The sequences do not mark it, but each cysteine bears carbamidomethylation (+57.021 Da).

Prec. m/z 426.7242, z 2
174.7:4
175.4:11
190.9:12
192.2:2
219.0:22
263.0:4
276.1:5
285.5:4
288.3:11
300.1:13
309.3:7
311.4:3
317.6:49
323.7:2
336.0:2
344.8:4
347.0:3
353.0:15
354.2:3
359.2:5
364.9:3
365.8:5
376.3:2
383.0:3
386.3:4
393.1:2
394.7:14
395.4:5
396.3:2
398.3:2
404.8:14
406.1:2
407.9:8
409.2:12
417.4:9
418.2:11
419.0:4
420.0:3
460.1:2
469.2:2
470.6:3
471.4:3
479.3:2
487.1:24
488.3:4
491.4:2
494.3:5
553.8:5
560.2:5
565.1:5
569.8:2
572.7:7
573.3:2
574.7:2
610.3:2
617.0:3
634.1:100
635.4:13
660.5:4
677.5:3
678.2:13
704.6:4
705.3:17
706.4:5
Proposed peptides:
  FAM[+15.9949]QAIR (very high, 99%)
Modified residues: oxidation on M3; Elemental formula: C37H61N11O10S; Monoisotopic mass: 851.4324 Da; Species: Trichococcus patagoniensis; Order taken from the database: none
Identified fragments:
174.7:4 = n/a
175.4:11 = n/a
190.9:12 = a2+
192.2:2 = n/a
219.0:22 = b2+
263.0:4 = n/a
276.1:5 = n/a
285.5:4 = n/a
288.3:11 = y2+
300.1:13 = n/a
309.3:7 = n/a
311.4:3 = n/a
317.6:49 = y5++
323.7:2 = n/a
336.0:2 = n/a
344.8:4 = n/a
347.0:3 = n/a
353.0:15 = y6++
354.2:3 = n/a
359.2:5 = y3+
364.9:3 = n/a
365.8:5 = n/a
376.3:2 = n/a
383.0:3 = n/a
386.3:4 = n/a
393.1:2 = n/a
394.7:14 = n/a
395.4:5 = n/a
396.3:2 = n/a
398.3:2 = n/a
404.8:14 = n/a
406.1:2 = n/a
407.9:8 = n/a
409.2:12 = n/a
417.4:9 = prec-H2O++
418.2:11 = n/a
419.0:4 = n/a
420.0:3 = n/a
460.1:2 = n/a
469.2:2 = n/a
470.6:3 = n/a
471.4:3 = n/a
479.3:2 = n/a
487.1:24 = y4+
488.3:4 = y4+ 13C
491.4:2 = n/a
494.3:5 = n/a
553.8:5 = n/a
560.2:5 = n/a
565.1:5 = b5+
569.8:2 = n/a
572.7:7 = n/a
573.3:2 = n/a
574.7:2 = n/a
610.3:2 = n/a
617.0:3 = n/a
634.1:100 = y5+
635.4:13 = n/a
660.5:4 = n/a
677.5:3 = n/a
678.2:13 = b6+
704.6:4 = n/a
705.3:17 = y6+
706.4:5 = y6+ 13C

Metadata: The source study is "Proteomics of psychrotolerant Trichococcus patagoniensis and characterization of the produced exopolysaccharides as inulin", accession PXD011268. The sample was prepared from Trichococcus patagoniensis. Recorded for this sample: strain: DSM 18806T; material: cells; treatment: growth at 30 °C; extract: French press lysate, in-gel tryptic digest; fraction: gel slice c. Protease used: trypsin. MS instrument: LTQ Orbitrap | fragmentation: CID. Fragments were measured at unit resolution, so match them within 0.5 m/z.